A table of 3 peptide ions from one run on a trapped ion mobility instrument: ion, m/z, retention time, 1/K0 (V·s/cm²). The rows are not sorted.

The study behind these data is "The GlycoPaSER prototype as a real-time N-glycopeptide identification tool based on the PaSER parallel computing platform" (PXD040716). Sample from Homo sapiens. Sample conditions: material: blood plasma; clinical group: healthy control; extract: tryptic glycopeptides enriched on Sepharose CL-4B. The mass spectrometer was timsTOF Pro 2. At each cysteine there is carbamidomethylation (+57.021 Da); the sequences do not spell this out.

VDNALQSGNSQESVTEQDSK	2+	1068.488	8.2	1.127
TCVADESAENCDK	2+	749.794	0.7	0.979
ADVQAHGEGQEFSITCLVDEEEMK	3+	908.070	17.4	0.989